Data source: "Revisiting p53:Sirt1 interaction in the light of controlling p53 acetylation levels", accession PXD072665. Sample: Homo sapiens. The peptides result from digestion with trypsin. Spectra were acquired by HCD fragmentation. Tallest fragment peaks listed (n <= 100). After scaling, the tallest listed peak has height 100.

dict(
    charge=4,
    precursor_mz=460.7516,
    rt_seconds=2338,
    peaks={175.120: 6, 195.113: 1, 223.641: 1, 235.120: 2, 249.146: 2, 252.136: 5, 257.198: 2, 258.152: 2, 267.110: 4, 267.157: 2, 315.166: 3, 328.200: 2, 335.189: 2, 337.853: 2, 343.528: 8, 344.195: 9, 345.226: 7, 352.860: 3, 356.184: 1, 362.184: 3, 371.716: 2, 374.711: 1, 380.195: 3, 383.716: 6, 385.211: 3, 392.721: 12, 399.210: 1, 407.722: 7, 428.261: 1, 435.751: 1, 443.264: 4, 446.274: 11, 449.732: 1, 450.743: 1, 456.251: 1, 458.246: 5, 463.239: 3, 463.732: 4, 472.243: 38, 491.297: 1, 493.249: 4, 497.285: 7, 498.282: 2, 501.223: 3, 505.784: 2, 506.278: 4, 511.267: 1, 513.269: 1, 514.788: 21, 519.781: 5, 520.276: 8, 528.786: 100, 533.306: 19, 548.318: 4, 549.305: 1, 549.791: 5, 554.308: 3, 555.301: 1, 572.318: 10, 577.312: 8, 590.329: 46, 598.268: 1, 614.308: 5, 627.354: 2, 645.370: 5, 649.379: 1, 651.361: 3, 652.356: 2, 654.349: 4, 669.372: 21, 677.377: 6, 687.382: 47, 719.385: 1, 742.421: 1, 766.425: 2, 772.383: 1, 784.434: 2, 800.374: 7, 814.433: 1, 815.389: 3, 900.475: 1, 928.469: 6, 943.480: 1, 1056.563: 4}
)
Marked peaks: [(175.120, "y1"), (345.226, "y2"), (446.274, "y3"), (223.641, "y3^2+"), (533.306, "y4"), (267.157, "y4^2+"), (590.329, "y5"), (687.382, "y6"), (344.195, "y6^2+"), (784.434, "y7"), (392.721, "y7^2+"), (257.198, "b2"), (443.264, "b4"), (677.377, "b6"), (814.433, "b7"), (407.722, "b7^2+"), (943.480, "b8"), (472.243, "b8^2+"), (315.166, "b8^3+"), (1056.563, "b9"), (528.786, "b9^2+"), (352.860, "b9^3+"), (577.312, "b10^2+"), (385.211, "b10^3+"), (654.349, "b12^2+"), (328.200, "y2-17"), (428.261, "y3-18"), (258.152, "y4-18^2+"), (572.318, "y5-18"), (669.372, "y6-18"), (335.189, "y6-18^2+"), (766.425, "y7-18"), (383.716, "y7-18^2+"), (399.210, "b7-17^2+"), (463.239, "b8-18^2+"), (463.732, "b8-17^2+"), (519.781, "b9-18^2+"), (520.276, "b9-17^2+"), (649.379, "a6"), (456.251, "prec-18^4+"), (195.113, "internal-PP"), (235.120, "internal-PH"), (252.136, "internal-PPG"), (267.110, "internal-HE"), (362.184, "internal-HEL-18"), (380.195, "internal-HEL"), (501.223, "internal-EPHH"), (513.269, "internal-PGSTK[Acetyl]"), (614.308, "internal-PHHEL")]
Sequences that fit:
1. KKGEPHHELPPGSTK[Acetyl]R (prob. 99%)
Modifications: acetylation on K15
Molecular formula: C80H130N26O24
Theoretical neutral mass: 1838.9751 Da
Error: +1.2 ppm
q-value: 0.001
Precursor neutral mass: 1838.977 Da
Order taken from the database: G3-E4, P5-H6